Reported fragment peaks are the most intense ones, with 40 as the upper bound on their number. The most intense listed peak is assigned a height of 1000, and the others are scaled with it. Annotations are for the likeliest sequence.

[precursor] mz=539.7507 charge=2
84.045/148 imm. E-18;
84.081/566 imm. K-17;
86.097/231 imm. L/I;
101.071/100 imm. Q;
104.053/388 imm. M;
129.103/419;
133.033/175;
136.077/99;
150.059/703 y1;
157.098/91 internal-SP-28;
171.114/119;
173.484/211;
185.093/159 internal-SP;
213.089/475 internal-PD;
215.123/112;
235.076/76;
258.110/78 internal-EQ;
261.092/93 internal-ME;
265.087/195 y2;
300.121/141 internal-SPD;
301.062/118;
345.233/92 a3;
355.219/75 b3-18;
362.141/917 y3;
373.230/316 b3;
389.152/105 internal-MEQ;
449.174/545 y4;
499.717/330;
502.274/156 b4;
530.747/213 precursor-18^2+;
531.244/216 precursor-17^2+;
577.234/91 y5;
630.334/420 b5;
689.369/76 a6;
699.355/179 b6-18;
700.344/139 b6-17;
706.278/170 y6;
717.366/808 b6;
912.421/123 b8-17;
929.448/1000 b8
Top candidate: KIMEQSPDM
ID confidence: very high, 99%
Could also be: none close
Chemical formula: C44H75N11O16S2
Cleavages seen: 6 of 8
Neutral mass: 1077.487 Da
Order not shown by the fragments: K1-M3

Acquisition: Sample organism: Homo sapiens. No protease was used to prepare these peptides. Spectra were recorded on Orbitrap Fusion using HCD fragmentation.